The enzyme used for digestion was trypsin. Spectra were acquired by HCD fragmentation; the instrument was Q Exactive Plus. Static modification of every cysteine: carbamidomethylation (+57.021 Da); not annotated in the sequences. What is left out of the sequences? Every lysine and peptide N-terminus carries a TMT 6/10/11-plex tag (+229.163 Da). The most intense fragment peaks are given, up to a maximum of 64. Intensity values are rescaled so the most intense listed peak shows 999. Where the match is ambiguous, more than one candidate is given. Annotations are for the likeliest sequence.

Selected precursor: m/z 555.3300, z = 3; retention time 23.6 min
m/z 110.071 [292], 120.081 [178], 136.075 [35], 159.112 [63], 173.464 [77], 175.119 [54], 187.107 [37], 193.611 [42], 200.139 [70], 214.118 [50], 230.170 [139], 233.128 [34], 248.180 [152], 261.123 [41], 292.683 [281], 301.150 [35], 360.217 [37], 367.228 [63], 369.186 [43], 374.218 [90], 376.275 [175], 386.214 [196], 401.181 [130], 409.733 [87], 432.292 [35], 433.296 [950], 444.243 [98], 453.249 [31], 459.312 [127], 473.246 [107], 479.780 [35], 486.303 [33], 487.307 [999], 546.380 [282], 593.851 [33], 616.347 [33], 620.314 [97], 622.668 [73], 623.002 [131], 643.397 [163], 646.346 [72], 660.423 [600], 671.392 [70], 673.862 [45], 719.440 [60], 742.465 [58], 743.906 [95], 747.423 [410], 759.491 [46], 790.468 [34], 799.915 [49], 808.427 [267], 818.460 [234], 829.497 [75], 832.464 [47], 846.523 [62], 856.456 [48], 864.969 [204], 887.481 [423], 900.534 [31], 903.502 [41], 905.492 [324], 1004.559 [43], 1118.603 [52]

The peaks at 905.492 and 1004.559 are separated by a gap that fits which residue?
The gap amounts to 99.067; the matching residue is valine (V) at residue mass 99.068.

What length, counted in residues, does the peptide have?
12 residues.

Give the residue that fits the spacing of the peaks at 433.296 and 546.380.
A difference of 113.084 is observed; it matches leucine or isoleucine (L/I), residue mass 113.084.

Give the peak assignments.
376.275 (y1 +K); 433.296 (y2 +G); 546.380 (y3 +L); 660.423 (y4 +N); 759.491 (y5 +V); 846.523 (y6 +S); 487.307 (b3 +SGI); 747.423 (b5 +PY); 818.460 (b6 +A); 905.492 (b7 +S); 1004.559 (b8 +V); 1118.603 (b9 +N); 643.397 (y4-NH3); 742.465 (y5-NH3); 829.497 (y6-NH3); 900.534 (y7-NH3); 887.481 (b7-H2O); 459.312 (a3); 790.468 (a6); 159.112 (int SV-CO); 187.107 (int SV); 214.118 (int VN); 233.128 (int PY-CO); 261.123 (int PY); 301.150 (int SVN); 136.075 (immonium Y); 230.170 (cleaved tag)

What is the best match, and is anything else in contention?
SGIPYASVNLGK
Posterior probability: 0.99

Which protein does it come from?
alpha-1,2-Mannosidase (CTHT_0054060, G0SBM0, Chaetomium thermophilum), residues 401 to 412.

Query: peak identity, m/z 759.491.
Assignment for m/z 759.491: y5, i.e. the last 5 residues (VNLGK), charge 1+.